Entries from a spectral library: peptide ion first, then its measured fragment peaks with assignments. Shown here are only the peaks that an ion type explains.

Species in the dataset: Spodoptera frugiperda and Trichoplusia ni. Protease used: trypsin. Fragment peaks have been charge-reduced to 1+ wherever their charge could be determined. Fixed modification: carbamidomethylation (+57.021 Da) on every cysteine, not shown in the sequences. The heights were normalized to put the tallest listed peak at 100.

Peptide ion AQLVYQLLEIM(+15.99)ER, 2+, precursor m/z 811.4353
136.0757	13	immonium Y
172.1077	3	a(2)
175.1191	15	y(1)
183.0766	19	b(2)-NH3
185.1649	6	int LV-CO
200.1031	100	b(2)
213.1598	6	int LV
242.1502	8	int QL
292.1292	8	int YQ
296.1609	3	b(3)-NH3
304.1631	3	y(2)
313.1872	61	b(3)
341.2193	4	int QLV
384.2610	4	a(4)
405.2127	4	int YQL
412.2558	6	b(4)
451.1966	6	y(3)
500.2838	7	y(4)-CH4SO
564.2817	8	y(4)
629.3244	10	y(5)-CH4SO
693.3234	10	y(5)
742.4100	17	y(6)-CH4SO
806.4081	15	y(6)
855.4954	18	y(7)-CH4SO
919.4942	13	y(7)
983.5544	18	y(8)-CH4SO
1047.5490	11	y(8)
1146.6152	59	y(9)-CH4SO
1210.6155	23	y(9)
1245.6853	21	y(10)-CH4SO
1309.6826	7	y(10)
1358.7665	12	y(11)-CH4SO
1422.7692	4	y(11)
Conf.: very strong